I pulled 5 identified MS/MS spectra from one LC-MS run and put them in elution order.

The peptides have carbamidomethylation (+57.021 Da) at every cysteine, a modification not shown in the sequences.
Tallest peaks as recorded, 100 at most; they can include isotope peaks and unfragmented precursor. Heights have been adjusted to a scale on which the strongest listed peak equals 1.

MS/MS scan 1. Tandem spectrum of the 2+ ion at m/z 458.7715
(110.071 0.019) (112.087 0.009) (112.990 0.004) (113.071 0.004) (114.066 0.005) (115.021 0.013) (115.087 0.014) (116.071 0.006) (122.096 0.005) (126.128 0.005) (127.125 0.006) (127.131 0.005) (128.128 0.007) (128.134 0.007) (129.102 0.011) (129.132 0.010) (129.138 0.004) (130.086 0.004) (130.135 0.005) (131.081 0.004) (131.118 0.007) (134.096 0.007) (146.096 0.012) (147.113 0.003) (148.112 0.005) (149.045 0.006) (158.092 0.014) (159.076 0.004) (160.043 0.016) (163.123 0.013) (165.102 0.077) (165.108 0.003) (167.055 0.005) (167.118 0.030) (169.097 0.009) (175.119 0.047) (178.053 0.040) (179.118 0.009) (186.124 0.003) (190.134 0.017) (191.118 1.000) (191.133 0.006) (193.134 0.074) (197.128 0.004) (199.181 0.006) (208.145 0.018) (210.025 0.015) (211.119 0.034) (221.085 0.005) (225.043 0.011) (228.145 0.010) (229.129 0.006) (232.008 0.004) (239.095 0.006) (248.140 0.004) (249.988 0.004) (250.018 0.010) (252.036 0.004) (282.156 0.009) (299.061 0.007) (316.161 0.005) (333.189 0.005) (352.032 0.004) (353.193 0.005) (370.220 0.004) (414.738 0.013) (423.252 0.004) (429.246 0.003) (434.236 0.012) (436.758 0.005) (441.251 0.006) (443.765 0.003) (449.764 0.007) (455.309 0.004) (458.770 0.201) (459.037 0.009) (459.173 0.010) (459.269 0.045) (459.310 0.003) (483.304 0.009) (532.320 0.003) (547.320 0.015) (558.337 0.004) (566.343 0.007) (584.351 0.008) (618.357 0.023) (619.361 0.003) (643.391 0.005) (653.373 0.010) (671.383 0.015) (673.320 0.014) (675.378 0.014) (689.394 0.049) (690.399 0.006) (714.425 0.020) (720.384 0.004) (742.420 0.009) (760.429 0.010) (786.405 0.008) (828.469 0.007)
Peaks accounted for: 175.119 [y1], 333.189 [y3], 434.236 [y4], 547.320 [y5], 618.357 [y6], 689.394 [y7], 423.252 [y8 2+], 228.145 [b2], 370.220 [b4], 483.304 [b5], 584.351 [b6], 671.383 [b7], 742.420 [b8], 158.092 [y1-NH3], 229.129 [y2-NH3], 316.161 [y3-NH3], 828.469 [y8-NH3], 414.738 [y8-NH3 2+], 211.119 [b2-NH3], 282.156 [b3-NH3], 353.193 [b4-NH3], 566.343 [b6-H2O], 653.373 [b7-H2O], 455.309 [a5], 643.391 [a7], 714.425 [a8], 449.764 [p-H2O 2+], 458.770 [p 2+], 112.087 [R-NH3 immonium], 459.269 [p 2+ iso1], 619.361 [y6 iso1], 690.399 [y7 iso1]
Sequence: ARAALTSAR, 90%
Formula: C37H69N15O12; Calculated monoisotopic mass: 915.5250 Da; Explained intensity: 27%; Species: Mus musculus; Stretches of unproven order: none

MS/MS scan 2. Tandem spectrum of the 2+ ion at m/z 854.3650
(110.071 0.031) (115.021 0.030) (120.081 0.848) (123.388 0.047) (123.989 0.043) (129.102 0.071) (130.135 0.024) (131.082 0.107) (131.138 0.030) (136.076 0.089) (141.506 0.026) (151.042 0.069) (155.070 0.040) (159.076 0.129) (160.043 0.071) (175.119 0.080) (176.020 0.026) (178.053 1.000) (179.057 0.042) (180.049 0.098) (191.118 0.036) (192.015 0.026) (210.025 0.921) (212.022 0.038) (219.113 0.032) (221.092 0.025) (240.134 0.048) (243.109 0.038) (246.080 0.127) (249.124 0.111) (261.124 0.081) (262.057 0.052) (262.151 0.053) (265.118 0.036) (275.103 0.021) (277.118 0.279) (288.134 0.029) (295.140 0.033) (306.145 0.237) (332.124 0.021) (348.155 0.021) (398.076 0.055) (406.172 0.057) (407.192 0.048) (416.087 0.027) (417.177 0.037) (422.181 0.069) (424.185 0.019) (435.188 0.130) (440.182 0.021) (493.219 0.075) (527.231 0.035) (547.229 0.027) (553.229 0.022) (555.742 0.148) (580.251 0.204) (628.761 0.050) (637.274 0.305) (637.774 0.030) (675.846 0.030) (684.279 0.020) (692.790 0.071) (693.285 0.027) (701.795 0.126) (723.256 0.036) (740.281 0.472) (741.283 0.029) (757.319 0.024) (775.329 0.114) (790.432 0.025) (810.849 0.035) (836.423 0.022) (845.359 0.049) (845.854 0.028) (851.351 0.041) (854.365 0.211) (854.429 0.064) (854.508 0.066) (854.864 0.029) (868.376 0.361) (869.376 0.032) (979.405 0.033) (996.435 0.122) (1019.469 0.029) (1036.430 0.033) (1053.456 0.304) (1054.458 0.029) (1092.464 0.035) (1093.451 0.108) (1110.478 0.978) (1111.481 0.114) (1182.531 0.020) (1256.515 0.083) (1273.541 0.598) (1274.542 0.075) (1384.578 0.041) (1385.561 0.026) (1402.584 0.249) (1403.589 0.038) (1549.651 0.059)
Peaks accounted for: 175.119 [y1], 262.151 [y2], 422.181 [y3], 493.219 [y4], 580.251 [y5], 740.281 [y6], 868.376 [y7], 996.435 [y8], 1053.456 [y9], 527.231 [y9 2+], 1110.478 [y10], 555.742 [y10 2+], 1273.541 [y11], 637.274 [y11 2+], 1402.584 [y12], 701.795 [y12 2+], 1549.651 [y13], 775.329 [y13 2+], 810.849 [y14 2+], 159.076 [b2], 306.145 [b3], 435.188 [b4], 723.256 [y6-NH3], 851.351 [y7-NH3], 979.405 [y8-NH3], 1036.430 [y9-NH3], 1092.464 [y10-H2O], 1093.451 [y10-NH3], 547.229 [y10-NH3 2+], 1256.515 [y11-NH3], 628.761 [y11-NH3 2+], 1384.578 [y12-H2O], 1385.561 [y12-NH3], 692.790 [y12-H2O 2+], 288.134 [b3-H2O], 417.177 [b4-H2O], 131.082 [a2], 407.192 [a4], 845.359 [p-H2O 2+], 854.365 [p 2+], 191.118 [int(AF-CO)], 219.113 [int(AF)], 221.092 [int(YG)], 243.109 [int(GGQ)], 249.124 [int(FE-CO)], 277.118 [int(FE)], 348.155 [int(AFE)], 406.172 [int(YGGQ)], 440.182 [int(FEY)], 120.081 [F immonium], 136.076 [Y immonium], 637.774 [y11 2+ iso1], 741.283 [y6 iso1], 845.854 [p-H2O 2+ iso1], 854.864 [p 2+ iso1], 869.376 [y7 iso1], 1054.458 [y9 iso1], 1111.481 [y10 iso1], 1274.542 [y11 iso1], 1403.589 [y12 iso1]
Sequence: SAFEYGGQKCSACSR, 99%
Formula: C69H106N22O25S2; Calculated monoisotopic mass: 1706.7141 Da; Explained intensity: 69%; Species: Mus musculus; Stretches of unproven order: none

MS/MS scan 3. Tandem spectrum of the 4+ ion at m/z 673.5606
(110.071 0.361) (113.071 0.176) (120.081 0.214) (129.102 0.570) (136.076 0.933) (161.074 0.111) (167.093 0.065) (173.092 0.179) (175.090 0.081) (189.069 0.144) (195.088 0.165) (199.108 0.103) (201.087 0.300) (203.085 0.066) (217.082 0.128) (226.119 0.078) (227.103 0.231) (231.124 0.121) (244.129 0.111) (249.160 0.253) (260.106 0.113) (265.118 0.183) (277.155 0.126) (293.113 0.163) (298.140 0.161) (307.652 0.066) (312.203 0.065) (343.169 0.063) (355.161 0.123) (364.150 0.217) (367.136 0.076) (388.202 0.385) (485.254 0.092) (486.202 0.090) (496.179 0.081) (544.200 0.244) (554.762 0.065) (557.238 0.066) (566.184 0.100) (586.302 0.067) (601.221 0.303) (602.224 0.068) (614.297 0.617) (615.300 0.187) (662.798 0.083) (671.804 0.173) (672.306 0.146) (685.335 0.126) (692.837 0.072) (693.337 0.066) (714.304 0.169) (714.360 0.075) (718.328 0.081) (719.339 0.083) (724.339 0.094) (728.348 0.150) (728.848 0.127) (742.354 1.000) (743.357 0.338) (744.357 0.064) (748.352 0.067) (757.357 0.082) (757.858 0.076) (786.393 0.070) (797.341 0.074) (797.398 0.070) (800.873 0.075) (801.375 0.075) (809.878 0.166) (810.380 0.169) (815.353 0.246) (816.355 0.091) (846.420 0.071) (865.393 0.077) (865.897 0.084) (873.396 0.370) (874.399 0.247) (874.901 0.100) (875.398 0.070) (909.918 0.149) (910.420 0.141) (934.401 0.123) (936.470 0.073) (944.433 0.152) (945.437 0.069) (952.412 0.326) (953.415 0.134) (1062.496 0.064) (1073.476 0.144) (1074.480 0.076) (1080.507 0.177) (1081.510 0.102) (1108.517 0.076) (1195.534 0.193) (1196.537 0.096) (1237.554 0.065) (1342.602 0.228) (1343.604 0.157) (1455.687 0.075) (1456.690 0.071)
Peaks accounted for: 544.200 [y5], 601.221 [y6], 714.304 [y7], 815.353 [y8], 952.412 [y9], 1080.507 [y10], 1195.534 [y11], 1342.602 [y12], 671.804 [y12 2+], 1455.687 [y13], 728.348 [y13 2+], 809.878 [y14 2+], 909.918 [y16 2+], 388.202 [b4], 485.254 [b5], 614.297 [b6], 307.652 [b6 2+], 685.335 [b7], 343.169 [b7 2+], 742.354 [b8], 873.396 [b9], 944.433 [b10], 1073.476 [b11], 217.082 [y2-H2O], 797.341 [y8-H2O], 934.401 [y9-H2O], 1062.496 [y10-H2O], 662.798 [y12-H2O 2+], 719.339 [y13-H2O 2+], 800.873 [y14-H2O 2+], 865.393 [y15-H2O 2+], 724.339 [b8-H2O], 586.302 [a6], 714.360 [a8], 161.074 [int(MG-CO)], 167.093 [int(GH-CO)], 173.092 [int(EA-CO)], 175.090 [int(MA-CO)], 189.069 [int(MG)], 195.088 [int(GH)], 199.108 [int(PE-CO)], 201.087 [int(EA)], 203.085 [int(MA)], 226.119 [int(GAP)], 227.103 [int(PE)], 244.129 [int(DK)], 249.160 [int(YL-CO)], 260.106 [int(MGA)], 265.118 [int(EY-CO)], 277.155 [int(YL)], 293.113 [int(EY)], 298.140 [int(APE)], 355.161 [int(GAPE)], 364.150 [int(AEY)], 367.136 [int(GHGD)], 486.202 [int(PEAGM)], 557.238 [int(PEAGMA)], 110.071 [H immonium], 120.081 [F immonium], 136.076 [Y immonium], 602.224 [y6 iso1], 615.300 [b6 iso1], 672.306 [y12 2+ iso1], 728.848 [y13 2+ iso1], 743.357 [b8 iso1], 744.357 [b8 iso2], 801.375 [y14-H2O 2+ iso1], 810.380 [y14 2+ iso1], 816.355 [y8 iso1], 865.897 [y15-H2O 2+ iso1], 874.399 [b9 iso1], 875.398 [b9 iso2], 910.420 [y16 2+ iso1], 945.437 [b10 iso1], 953.415 [y9 iso1], 1074.480 [b11 iso1], 1081.510 [y10 iso1], 1196.537 [y11 iso1], 1343.604 [y12 iso1], 1456.690 [y13 iso1]
Sequence: KMGAPEAGMAEYLFDKHTLGHGDES, 99%
Formula: C116H175N31O39S2; Calculated monoisotopic mass: 2690.2105 Da; Explained intensity: 87%; Species: Mus musculus; Stretches of unproven order: K1-A4, H21-S25

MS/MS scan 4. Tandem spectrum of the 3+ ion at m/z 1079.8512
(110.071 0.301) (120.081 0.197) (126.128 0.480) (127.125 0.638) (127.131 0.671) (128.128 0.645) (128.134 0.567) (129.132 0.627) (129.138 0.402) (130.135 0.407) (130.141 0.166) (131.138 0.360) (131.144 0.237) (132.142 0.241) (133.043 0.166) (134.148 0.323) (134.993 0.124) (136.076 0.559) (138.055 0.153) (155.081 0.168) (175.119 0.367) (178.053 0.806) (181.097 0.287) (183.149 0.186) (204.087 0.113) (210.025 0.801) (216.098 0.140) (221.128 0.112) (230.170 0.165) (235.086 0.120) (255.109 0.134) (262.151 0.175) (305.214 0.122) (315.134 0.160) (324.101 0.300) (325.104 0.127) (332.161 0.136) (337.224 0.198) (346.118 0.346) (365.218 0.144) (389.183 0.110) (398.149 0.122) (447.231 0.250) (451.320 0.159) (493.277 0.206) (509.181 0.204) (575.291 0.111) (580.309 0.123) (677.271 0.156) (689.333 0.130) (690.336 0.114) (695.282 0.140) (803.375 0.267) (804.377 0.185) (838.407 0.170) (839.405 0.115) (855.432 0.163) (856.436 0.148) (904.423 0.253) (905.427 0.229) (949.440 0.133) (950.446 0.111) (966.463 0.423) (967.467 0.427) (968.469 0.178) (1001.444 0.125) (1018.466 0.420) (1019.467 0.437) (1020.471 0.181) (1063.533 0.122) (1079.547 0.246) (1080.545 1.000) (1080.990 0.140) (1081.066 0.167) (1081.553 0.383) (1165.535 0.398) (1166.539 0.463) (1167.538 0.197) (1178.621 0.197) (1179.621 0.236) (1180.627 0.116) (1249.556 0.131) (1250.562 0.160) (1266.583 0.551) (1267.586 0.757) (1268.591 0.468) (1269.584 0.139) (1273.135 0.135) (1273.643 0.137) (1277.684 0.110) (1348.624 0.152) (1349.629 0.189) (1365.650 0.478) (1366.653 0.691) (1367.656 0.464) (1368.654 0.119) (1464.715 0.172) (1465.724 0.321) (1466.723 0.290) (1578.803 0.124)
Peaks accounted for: 175.119 [y1], 262.151 [y2], 447.231 [y4], 575.291 [y5], 689.333 [y6], 803.375 [y7], 904.423 [y8], 1018.466 [y9], 1165.535 [y10], 1266.583 [y11], 1365.650 [y12], 1464.715 [y13], 324.101 [b2], 509.181 [b4], 695.282 [b6], 1001.444 [y9-NH3], 1249.556 [y11-NH3], 1348.624 [y12-NH3], 677.271 [b6-H2O], 346.118 [int(CGQ)], 365.218 [int(PGPI)], 493.277 [int(PGPIQ)], 580.309 [int(PGPIQS)], 120.081 [F immonium], 133.043 [C(cam) immonium], 136.076 [Y immonium], 325.104 [b2 iso1], 690.336 [y6 iso1], 804.377 [y7 iso1], 905.427 [y8 iso1], 1019.467 [y9 iso1], 1020.471 [y9 iso2], 1166.539 [y10 iso1], 1167.538 [y10 iso2], 1250.562 [y11-NH3 iso1], 1267.586 [y11 iso1], 1268.591 [y11 iso2], 1269.584 [y11 iso3], 1349.629 [y12-NH3 iso1], 1366.653 [y12 iso1], 1367.656 [y12 iso2], 1368.654 [y12 iso3]
Sequence: YCGQSVPGPIQSGSNQLVVTFNTNNQGQSR, 99%
Formula: C135H213N43O48S; Calculated monoisotopic mass: 3236.5269 Da; Explained intensity: 42%; Species: Mus musculus; Stretches of unproven order: Y1-C2, G3-Q4, S5-V6, P7-L17, G27-Q28

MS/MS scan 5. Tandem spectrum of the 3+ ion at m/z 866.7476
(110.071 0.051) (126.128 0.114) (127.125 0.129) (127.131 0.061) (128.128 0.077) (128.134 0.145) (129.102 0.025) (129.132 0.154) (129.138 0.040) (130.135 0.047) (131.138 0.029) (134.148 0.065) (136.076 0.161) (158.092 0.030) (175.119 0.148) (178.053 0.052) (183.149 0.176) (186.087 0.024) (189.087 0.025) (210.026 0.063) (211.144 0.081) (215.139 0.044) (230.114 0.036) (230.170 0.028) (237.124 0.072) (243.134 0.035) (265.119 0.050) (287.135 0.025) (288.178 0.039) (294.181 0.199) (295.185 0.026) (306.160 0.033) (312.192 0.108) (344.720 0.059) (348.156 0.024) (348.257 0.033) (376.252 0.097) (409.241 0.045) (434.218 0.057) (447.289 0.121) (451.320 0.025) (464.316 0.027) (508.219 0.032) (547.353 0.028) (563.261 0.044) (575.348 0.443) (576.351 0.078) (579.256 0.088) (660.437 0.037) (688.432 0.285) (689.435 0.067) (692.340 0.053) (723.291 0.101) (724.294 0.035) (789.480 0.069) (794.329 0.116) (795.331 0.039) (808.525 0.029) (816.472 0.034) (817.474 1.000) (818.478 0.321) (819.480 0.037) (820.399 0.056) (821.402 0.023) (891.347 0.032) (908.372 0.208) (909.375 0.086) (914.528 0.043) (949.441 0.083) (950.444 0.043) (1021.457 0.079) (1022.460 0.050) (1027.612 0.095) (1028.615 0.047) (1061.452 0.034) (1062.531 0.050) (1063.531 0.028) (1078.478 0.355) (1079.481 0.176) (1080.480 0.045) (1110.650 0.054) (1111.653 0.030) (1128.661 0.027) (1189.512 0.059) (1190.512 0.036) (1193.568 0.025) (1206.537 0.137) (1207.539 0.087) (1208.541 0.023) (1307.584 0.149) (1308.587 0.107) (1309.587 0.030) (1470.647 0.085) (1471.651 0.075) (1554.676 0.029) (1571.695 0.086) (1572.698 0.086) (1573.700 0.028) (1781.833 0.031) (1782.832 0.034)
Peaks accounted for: 175.119 [y1], 508.219 [y4], 579.256 [y5], 692.340 [y6], 820.399 [y7], 949.441 [y8], 1062.531 [y9], 1193.568 [y10], 189.087 [b2], 158.092 [y1-NH3], 821.402 [y7 iso1], 950.444 [y8 iso1], 1063.531 [y9 iso1]
Sequence: TSISGNWKTNTGSAMLEQIAMSDR, 90%
Formula: C107H176N32O39S2; Calculated monoisotopic mass: 2597.2214 Da; Explained intensity: 8%; Species: Mus musculus; Stretches of unproven order: T1-S2, I3-A14, M21-D23

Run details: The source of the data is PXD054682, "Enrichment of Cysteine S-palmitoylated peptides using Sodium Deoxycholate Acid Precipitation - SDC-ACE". Species in the dataset: Acyrthosiphon pisum and Mus musculus. Proteins were proteolysed with trypsin. Fragmentation was carried out by HCD.